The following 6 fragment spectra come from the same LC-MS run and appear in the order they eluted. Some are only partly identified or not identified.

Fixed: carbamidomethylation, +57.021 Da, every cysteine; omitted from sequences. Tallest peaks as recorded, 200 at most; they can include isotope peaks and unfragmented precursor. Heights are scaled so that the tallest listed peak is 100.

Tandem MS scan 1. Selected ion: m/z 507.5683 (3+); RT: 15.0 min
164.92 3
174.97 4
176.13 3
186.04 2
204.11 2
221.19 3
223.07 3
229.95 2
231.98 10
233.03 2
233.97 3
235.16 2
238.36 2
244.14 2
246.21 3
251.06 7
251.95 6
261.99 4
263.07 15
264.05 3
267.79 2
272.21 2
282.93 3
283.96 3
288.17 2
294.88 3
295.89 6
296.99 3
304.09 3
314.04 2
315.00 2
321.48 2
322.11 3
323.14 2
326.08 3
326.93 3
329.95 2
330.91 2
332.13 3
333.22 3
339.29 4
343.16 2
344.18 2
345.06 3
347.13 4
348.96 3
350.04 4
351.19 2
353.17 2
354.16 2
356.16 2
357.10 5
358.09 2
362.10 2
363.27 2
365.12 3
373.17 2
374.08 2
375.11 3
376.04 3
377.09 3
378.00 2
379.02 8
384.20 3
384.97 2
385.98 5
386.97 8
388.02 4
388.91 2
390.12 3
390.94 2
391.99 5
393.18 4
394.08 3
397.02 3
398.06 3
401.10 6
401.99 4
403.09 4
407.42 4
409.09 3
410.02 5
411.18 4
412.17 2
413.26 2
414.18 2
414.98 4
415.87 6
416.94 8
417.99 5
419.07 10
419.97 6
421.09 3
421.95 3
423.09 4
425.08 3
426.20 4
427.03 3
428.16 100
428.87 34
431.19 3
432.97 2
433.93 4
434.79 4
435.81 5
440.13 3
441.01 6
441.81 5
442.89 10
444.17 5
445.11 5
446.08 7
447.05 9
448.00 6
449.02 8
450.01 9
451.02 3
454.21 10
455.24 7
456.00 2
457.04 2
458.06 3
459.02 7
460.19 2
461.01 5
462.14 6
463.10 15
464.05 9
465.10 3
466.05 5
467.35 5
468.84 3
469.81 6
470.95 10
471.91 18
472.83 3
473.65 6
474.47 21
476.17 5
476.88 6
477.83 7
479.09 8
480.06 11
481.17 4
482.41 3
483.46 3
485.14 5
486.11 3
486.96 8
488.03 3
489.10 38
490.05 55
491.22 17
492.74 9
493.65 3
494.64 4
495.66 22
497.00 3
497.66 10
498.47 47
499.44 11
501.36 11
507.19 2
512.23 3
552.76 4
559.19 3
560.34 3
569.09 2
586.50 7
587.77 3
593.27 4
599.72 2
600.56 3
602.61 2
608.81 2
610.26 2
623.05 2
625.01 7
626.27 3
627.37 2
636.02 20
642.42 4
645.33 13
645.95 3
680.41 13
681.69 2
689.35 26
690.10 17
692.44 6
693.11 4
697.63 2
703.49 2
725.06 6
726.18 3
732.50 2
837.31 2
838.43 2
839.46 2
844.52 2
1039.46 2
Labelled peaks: no ion series assigned
Ranking: unassigned
Neutral mass: 1519.683 Da

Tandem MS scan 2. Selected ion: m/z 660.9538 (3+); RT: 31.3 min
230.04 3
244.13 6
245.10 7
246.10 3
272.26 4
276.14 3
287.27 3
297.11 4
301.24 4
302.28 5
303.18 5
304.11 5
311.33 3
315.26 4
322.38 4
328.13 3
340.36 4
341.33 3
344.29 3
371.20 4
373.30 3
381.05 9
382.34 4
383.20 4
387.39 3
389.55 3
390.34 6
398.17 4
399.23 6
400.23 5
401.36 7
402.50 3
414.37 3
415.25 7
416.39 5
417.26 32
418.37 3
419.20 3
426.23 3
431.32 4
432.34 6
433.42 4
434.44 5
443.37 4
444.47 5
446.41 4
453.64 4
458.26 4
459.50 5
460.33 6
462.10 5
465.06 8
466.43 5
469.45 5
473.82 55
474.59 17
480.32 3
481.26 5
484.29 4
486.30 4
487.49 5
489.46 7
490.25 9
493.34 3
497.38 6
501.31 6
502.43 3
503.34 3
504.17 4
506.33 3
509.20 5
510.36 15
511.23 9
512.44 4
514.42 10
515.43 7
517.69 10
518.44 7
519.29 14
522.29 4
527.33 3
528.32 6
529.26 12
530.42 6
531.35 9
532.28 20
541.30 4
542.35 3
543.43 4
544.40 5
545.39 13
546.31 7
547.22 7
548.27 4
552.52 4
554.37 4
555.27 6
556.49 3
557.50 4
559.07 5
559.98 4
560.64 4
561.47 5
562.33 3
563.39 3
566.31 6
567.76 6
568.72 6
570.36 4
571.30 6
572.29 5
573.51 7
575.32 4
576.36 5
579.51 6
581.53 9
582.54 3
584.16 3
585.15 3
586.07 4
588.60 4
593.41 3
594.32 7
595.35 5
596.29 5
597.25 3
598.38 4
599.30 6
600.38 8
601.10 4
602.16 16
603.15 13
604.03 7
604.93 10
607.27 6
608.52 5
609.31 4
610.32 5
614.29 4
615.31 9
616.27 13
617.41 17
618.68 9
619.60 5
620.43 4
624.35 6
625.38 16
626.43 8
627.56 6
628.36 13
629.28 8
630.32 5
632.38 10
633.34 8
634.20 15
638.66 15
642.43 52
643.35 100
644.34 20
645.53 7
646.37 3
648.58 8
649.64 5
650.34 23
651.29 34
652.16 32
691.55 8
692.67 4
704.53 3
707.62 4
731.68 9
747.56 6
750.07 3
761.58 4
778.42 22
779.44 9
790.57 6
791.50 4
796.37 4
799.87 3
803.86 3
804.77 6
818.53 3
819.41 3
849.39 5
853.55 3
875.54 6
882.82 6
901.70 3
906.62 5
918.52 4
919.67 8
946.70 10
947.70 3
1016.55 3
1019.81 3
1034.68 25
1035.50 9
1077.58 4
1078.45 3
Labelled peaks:
  519.29 y4
  650.34 y5
  778.42 y6
  473.82 y8++
  531.35 y9++
  517.69 b9++
  602.16 b11++
  731.68 b13++
  632.38 y5-H2O
  545.39 a5
  779.44 y6 M+1
Ranking: {"TDDKICDADPAQMENTR at M+1": "high, 99%"}
Monoisotopic mass: 1978.8361 Da
Bond coverage: 5 of 16
Neutral mass: 1979.840 Da (M+1 peak)

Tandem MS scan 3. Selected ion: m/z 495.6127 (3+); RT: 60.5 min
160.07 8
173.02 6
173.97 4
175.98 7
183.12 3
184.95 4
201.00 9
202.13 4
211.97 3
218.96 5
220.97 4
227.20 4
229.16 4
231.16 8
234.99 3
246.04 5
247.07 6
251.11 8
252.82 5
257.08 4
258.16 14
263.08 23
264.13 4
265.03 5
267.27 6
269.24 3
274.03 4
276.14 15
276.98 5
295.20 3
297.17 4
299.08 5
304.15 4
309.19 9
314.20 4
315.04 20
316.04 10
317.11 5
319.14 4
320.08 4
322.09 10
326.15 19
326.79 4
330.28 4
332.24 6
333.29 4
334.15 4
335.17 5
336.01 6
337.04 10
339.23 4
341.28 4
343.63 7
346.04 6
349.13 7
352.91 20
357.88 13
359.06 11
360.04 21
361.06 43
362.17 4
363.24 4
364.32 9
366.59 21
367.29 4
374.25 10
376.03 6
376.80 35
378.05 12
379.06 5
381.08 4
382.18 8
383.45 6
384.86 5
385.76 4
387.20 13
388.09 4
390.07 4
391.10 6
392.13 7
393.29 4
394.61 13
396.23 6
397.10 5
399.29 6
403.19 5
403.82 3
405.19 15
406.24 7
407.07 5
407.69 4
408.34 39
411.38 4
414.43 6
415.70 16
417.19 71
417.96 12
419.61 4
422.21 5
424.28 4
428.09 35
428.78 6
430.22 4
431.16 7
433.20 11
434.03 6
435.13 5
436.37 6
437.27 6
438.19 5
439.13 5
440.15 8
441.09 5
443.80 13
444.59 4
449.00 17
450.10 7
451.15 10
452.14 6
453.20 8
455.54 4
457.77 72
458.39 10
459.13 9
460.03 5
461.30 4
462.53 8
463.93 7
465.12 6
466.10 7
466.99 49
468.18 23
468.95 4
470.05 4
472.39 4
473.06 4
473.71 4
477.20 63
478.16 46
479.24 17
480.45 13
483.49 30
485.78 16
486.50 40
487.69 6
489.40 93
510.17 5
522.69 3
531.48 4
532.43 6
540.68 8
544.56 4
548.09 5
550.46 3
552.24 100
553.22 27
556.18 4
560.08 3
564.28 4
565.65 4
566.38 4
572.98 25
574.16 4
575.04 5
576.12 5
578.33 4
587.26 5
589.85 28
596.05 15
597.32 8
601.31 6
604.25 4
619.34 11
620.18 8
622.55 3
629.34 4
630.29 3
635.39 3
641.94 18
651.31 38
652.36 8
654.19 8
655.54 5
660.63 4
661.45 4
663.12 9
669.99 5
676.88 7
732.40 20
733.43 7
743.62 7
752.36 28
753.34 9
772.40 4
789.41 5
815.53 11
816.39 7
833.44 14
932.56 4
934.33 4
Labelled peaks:
  276.14 y2
  405.19 y3
  552.24 y4
  651.31 y5
  752.36 y6
  376.80 y6++
  433.20 y7++
  477.20 y8++
  322.09 b3
  619.34 b6
  732.40 b7
  833.44 b8
  417.19 b8++
  932.56 b9
  466.99 b9++
  387.20 y3-H2O
  357.88 b7-H2O++
  408.34 b8-H2O++
  457.77 y12+++ or b9-H2O++
  489.40 parent-H2O+++
  388.09 y3-H2O M+1
  553.22 y4 M+1
  652.36 y5 M+1
  733.43 b7 M+1
  753.34 y6 M+1
Ranking: {"LAHPLSLTVFEEK at M+1": "high, 99%"}
Monoisotopic mass: 1482.8082 Da
Bond coverage: 8 of 12
Neutral mass: 1483.816 Da (M+1 peak)

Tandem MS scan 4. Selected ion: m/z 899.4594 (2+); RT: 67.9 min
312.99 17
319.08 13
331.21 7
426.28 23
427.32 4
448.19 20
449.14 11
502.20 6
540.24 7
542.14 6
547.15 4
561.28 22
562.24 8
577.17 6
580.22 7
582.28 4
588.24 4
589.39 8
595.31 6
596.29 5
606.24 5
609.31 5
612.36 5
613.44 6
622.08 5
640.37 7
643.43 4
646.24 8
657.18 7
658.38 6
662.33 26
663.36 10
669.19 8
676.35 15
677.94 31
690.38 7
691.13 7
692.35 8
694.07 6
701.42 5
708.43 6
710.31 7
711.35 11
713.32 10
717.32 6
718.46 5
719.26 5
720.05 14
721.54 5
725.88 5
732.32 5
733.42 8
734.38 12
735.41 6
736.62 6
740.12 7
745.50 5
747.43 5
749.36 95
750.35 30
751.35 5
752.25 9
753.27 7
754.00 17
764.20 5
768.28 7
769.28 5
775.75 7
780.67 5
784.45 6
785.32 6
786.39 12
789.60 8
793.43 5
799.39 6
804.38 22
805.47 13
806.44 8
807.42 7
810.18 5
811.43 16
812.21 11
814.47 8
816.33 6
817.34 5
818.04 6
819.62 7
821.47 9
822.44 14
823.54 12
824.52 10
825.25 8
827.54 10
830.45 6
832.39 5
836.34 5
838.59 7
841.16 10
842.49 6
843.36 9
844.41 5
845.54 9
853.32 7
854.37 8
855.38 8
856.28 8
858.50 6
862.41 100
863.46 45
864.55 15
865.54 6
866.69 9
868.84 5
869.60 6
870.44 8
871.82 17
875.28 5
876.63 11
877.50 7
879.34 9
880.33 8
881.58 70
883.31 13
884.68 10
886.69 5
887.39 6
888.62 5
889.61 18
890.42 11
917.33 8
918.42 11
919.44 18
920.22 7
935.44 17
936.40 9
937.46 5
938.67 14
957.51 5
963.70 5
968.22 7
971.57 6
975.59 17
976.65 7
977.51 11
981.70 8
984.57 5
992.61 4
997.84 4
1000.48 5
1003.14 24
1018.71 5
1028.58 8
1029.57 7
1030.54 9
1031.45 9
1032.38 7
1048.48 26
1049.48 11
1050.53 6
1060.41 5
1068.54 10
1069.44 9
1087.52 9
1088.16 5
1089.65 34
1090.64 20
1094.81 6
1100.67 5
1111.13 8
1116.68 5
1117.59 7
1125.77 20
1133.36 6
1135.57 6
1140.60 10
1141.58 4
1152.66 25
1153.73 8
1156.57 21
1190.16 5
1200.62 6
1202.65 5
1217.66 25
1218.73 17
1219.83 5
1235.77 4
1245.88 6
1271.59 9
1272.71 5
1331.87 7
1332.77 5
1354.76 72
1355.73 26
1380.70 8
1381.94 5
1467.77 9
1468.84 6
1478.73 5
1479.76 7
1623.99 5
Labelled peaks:
  319.08 y3
  448.19 y4
  561.28 y5
  662.33 y6
  749.36 y7
  862.41 y8
  975.59 y9
  1089.65 y10
  1217.66 y11
  1380.70 y12
  1467.77 y13
  734.38 y13++
  580.22 b5
  822.44 b7
  935.44 b8
  1048.48 b9
  1135.57 b10
  1478.73 b13
  732.32 y7-NH3
  957.51 y9-H2O
  1200.62 y11-NH3
  690.38 b6-H2O
  804.38 b7-H2O
  917.33 b8-H2O
  918.42 b8-NH3
  1030.54 b9-H2O
  1117.59 b10-H2O
  663.36 y6 M+1
  750.35 y7 M+1
  805.47 b7-H2O M+1
  863.46 y8 M+1
  936.40 b8 M+1
  976.65 y9 M+1
  1049.48 b9 M+1
  1090.64 y10 M+1
  1218.73 y11 M+1
  1468.84 y13 M+1
Ranking: {"ISESYQNILSTIEGSR at M+1": "high, 99%"}
Monoisotopic mass: 1795.8952 Da
Bond coverage: 11 of 15
Neutral mass: 1796.904 Da (M+1 peak)

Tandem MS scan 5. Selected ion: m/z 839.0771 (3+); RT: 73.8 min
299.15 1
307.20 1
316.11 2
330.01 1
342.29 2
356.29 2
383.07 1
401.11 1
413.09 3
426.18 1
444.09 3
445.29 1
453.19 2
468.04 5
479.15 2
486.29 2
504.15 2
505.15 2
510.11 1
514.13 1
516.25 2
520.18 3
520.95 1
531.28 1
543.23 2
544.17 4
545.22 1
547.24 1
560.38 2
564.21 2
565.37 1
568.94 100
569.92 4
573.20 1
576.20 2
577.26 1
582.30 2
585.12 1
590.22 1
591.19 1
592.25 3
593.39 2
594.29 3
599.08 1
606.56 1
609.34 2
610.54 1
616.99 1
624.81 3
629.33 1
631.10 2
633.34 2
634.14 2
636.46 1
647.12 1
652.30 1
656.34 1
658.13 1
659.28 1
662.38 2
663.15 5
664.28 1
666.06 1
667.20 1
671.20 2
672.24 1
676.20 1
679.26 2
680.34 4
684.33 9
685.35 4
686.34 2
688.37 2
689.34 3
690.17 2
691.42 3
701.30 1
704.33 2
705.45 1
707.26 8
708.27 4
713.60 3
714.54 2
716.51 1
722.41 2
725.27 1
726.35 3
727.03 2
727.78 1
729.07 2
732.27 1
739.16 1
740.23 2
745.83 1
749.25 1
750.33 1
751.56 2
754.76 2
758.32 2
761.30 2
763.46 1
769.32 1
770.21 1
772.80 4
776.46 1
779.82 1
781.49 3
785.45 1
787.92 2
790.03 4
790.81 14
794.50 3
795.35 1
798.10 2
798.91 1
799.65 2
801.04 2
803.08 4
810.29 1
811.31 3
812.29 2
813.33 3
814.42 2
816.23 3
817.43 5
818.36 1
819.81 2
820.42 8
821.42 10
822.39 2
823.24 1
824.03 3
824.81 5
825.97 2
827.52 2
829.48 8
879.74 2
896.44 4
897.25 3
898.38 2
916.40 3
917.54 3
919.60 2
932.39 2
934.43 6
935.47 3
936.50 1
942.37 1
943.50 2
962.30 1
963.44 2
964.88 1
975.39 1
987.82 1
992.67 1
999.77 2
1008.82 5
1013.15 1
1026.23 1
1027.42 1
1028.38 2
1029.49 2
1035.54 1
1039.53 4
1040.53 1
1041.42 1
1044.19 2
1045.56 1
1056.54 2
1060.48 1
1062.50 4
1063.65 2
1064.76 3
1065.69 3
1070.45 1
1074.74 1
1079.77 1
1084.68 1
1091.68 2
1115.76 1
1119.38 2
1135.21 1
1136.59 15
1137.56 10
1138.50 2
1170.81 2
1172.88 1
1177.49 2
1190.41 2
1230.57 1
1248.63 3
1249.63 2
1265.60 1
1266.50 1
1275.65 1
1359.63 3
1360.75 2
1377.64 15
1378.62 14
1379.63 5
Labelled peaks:
  684.33 y6
  813.33 y7
  1039.53 y9
  1136.59 y10
  568.94 y10++
  726.35 y12++
  790.81 y13++
  896.44 y15++
  722.41 b7
  934.43 b9
  1062.50 b10
  1248.63 b11
  1377.64 b12
  689.34 b12++
  916.40 b9-H2O
  1359.63 b12-H2O
  685.35 y6 M+1
  935.47 b9 M+1
  1040.53 y9 M+1
  1063.65 b10 M+1
  1137.56 y10 M+1
  1249.63 b11 M+1
  1360.75 b12-H2O M+1
  1378.62 b12 M+1
Ranking: {"MLSASTMLVQWEPPEEPNGQIR at M+2": "fairly high, 90%"}
Monoisotopic mass: 2512.2090 Da
Bond coverage: 8 of 21
Neutral mass: 2514.209 Da (M+2 peak)

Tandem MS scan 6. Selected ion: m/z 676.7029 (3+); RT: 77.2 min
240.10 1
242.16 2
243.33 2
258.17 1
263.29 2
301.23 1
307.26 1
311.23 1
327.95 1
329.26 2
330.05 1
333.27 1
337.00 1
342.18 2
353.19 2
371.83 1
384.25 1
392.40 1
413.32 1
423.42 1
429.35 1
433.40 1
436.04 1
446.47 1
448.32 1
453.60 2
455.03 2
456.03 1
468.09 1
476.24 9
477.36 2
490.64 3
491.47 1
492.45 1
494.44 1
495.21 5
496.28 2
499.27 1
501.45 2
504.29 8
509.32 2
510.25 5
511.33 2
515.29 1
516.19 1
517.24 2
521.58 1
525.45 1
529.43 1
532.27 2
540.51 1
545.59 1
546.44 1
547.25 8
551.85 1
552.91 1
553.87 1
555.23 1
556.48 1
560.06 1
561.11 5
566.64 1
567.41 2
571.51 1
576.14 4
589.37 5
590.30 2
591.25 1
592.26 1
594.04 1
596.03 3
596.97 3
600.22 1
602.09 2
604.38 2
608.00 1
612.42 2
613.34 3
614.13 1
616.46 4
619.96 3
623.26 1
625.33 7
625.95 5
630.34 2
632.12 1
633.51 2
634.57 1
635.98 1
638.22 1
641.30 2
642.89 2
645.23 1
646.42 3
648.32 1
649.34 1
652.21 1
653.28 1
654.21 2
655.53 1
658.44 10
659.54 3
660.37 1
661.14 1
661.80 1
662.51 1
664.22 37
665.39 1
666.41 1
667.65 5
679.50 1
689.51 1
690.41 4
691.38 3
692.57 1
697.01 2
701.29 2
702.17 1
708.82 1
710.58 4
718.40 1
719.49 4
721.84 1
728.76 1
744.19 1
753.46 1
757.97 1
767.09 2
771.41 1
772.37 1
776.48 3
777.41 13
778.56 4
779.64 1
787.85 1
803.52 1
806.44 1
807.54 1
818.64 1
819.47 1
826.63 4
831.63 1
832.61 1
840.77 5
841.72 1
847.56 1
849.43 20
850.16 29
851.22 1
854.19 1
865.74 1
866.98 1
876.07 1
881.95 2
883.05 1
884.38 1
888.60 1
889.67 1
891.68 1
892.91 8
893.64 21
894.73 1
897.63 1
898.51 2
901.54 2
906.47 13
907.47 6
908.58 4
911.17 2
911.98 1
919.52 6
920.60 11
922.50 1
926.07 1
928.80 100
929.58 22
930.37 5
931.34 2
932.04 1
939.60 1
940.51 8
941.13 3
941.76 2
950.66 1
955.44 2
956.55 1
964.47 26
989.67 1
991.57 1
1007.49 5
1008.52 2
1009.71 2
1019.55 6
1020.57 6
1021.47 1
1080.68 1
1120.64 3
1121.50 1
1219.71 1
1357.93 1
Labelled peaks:
  625.33 y10++
  928.80 y16++
  342.18 b4
  906.47 b9
  1007.49 b10
  504.29 b10++
  1120.64 b11
  719.49 b13++
  777.41 b14++
  941.13 b17++
  1008.52 b10 M+1
Ranking: {"AVGNIIPLQTLWMDNTIK at M+1": "medium, 80%"}
Neutral mass: 2027.087 Da (M+1 peak)

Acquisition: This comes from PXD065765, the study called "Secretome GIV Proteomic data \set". Three biological replicates of infected-cell supernatant were analysed; no uninfected control runs are included. Proteolysis was carried out with trypsin. Setup: LTQ Orbitrap Velos, CID. The fragment scans are low resolution (about ±0.5 m/z).